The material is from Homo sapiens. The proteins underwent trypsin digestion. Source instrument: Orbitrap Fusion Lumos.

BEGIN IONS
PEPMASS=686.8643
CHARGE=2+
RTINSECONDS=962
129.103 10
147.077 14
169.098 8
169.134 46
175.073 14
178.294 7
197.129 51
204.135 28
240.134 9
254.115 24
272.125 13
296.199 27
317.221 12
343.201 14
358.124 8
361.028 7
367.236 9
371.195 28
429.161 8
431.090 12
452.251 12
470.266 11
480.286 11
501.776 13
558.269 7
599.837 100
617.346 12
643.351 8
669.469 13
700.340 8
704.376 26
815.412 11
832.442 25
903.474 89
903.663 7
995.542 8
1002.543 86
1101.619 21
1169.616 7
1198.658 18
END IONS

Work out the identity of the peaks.
204.14 y2 +GK; 317.22 y3 +L; 480.29 y4 +Y; 617.35 y5 +H; 704.38 y6 +S; 832.44 y7 +Q; 903.47 y8 +A; 1002.54 y9 +V; 501.78 y9++; 1101.62 y10 +V; 1198.66 y11 +P; 599.84 y11++; 643.35 y12++ +S; 175.07 b2 +SS; 272.13 b3 +P; 371.20 b4 +V; 470.27 b5 +V; 1169.62 b11; 129.10 y1-H2O; 815.41 y7-NH3; 254.12 b3-H2O; 452.25 b5-H2O; 147.08 a2; 343.20 a4; 169.13 int PV-CO; 197.13 int PV; 296.20 int PVV; 367.24 int PVVA

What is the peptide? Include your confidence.
#1 SSPVVAQSHYLGK, near certain, 99%

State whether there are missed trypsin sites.
There are none.

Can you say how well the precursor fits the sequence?
Expected m/z 686.8646; deviation -0.4 ppm.